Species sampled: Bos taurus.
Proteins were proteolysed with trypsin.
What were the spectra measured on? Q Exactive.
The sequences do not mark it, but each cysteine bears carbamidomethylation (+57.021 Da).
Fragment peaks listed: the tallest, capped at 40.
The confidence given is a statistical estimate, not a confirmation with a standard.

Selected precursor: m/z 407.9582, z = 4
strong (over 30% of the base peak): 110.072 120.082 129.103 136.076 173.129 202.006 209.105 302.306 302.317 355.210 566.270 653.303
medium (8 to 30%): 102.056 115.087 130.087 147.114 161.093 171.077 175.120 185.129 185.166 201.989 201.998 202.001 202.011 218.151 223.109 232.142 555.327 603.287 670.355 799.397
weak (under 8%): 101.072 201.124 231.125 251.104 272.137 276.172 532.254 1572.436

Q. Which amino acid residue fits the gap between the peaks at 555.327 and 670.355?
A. Observed difference: 115.028. Matching residue: aspartate (D). Residue mass: 115.027.

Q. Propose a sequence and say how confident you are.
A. FKHTQSTEDSLHAK
Reliability: 99%

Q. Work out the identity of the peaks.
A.
101.072  imm. Q
102.056  imm. E
110.072  imm. H
120.082  imm. F
129.103  y1-H2O
130.087  y1-NH3
147.114  y1
201.124  y2-NH3
218.151  y2
276.172  b2
355.210  y3
555.327  y5
670.355  y6
799.397  y7

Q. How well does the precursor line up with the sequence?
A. With a calculated m/z of 407.9561, the error comes to +5.1 ppm.

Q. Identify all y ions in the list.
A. y1, y2, y3, y5, y6 and y7.

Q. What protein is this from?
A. Phosphorylase b kinase regulatory subunit (PHKA2, F1MJI8), residues 299 to 312.

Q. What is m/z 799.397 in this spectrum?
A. m/z 799.397: y7, the last 7 residues (EDSLHAK), charge 1+.